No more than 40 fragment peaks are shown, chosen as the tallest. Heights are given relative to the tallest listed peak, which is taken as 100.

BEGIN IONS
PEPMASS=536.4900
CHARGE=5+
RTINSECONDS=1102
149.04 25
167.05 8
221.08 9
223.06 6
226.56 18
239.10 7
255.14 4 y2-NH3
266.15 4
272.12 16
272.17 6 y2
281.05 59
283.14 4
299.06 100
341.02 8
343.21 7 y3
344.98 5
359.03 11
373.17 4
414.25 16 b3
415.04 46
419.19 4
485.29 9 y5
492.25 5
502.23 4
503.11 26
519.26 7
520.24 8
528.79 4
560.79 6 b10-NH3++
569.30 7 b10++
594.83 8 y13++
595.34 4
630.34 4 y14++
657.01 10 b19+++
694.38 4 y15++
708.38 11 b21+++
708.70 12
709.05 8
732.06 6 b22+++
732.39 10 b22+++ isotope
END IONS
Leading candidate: RKEDTPKPGQPGQAPRPAGPGAAAAPR (strong, 90%)
Mods: none; Explained intensity: 21%; Bond coverage: 10 of 26; Observed mass: 2677.414 Da; Order taken from the database: R1-E3, D4-Q10, P11-G12, P15-G19, P20-G21, P26-R27

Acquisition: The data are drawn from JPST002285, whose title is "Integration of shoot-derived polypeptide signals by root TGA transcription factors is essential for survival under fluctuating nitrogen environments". The sample comes from Arabidopsis thaliana. Protease used: trypsin. How were the spectra acquired? On Orbitrap Exploris 480, using HCD.